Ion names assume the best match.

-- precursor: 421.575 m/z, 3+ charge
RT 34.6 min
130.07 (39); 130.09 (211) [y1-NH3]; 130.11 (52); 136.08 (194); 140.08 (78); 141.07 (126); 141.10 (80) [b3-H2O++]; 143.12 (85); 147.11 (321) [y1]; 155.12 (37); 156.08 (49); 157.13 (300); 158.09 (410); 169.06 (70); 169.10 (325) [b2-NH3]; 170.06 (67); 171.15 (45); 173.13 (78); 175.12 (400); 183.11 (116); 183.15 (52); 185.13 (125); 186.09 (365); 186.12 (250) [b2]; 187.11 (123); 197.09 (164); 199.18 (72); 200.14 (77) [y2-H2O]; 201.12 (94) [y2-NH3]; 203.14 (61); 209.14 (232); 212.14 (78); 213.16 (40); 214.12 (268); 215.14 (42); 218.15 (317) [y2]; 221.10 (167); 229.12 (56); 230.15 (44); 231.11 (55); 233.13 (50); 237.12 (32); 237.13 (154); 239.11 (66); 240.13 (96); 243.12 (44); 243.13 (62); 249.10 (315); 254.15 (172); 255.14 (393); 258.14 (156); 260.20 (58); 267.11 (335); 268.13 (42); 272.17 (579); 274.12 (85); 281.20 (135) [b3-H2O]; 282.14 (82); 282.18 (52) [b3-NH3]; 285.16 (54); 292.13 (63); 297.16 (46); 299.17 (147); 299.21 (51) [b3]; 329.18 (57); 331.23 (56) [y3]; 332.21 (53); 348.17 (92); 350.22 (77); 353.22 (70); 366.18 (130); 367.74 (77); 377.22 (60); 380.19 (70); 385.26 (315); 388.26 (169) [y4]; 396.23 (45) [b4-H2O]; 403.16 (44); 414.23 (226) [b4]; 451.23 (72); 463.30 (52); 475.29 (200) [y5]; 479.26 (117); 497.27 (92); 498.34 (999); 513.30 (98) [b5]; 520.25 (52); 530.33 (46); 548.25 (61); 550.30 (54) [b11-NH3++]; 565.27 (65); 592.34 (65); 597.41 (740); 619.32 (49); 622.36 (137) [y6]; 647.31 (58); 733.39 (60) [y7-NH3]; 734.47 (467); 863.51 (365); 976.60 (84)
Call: GKLDVQFSGLAK 0.99
Modified residues: none
Elemental formula: C57H95N15O17
Theoretical neutral mass: 1261.7030 Da
Intensity explained: 20%
Bonds covered: 10 of 11
Taxon: Equus caballus
Order not shown by the fragments: G1-K2

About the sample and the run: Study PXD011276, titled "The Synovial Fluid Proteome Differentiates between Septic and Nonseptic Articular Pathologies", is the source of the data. Taxon: Equus caballus. Sample details: material: synovial fluid; health: healthy; collection: post mortem, abattoir; extract: ProteoMiner low-abundance protein enrichment, on-bead tryptic digest. The proteins were cleaved with trypsin. Tandem mass spectra were obtained on Q Exactive.